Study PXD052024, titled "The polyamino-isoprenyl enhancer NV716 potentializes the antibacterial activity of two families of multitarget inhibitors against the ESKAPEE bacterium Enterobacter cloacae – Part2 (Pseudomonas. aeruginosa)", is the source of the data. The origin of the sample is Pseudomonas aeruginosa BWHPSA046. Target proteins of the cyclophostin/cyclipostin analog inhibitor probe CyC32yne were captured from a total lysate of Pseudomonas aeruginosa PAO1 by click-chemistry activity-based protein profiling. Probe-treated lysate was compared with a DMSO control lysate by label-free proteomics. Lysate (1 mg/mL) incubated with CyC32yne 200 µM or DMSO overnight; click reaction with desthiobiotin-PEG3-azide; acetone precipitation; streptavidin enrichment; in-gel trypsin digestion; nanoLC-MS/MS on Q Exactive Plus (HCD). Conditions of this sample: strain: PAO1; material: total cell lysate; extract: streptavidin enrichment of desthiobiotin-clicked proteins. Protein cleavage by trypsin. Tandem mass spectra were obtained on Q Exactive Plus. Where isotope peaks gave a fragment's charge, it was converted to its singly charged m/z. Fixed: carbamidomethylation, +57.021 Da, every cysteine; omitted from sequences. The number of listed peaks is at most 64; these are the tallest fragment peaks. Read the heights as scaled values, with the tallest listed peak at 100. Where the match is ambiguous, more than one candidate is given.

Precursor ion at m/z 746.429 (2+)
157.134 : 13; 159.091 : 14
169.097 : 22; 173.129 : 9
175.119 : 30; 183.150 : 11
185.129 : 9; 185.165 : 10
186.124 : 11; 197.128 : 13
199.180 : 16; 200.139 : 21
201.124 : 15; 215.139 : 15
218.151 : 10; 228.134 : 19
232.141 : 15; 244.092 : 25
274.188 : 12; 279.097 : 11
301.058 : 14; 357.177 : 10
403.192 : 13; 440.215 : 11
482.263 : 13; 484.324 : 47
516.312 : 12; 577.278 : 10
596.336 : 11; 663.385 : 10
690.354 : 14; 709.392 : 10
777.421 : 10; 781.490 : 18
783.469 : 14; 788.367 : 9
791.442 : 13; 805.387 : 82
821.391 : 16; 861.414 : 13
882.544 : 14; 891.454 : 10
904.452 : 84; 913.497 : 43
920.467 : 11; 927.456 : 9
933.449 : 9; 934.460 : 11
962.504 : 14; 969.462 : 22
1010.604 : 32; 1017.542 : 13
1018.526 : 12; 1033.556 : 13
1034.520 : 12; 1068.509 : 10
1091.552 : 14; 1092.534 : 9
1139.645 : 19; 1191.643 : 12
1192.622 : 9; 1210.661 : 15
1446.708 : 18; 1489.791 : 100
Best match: APLAEGAVALDPLVR
Chance of being right: 0.99
Mods: none | Formula: C67H114N18O20 | Monoisotopic mass: 1490.8457 Da | Matched intensity: 18% | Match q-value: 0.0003 | Protein: Pyochelin synthetase PchF (pchF, Q9HWG4) | Neutral mass: 1490.843 Da | Residues the ladder does not order: A1-P2, L3-A4, G6-A7, A9-D11, P12-L13
Fragment assignments:
169.097 b(2)
175.119 y(1)
274.188 y(2)
482.263 b(5)
484.324 y(4)
709.392 b(8)
783.469 y(7)
882.544 y(8)
1010.604 y(10)
1139.645 y(11)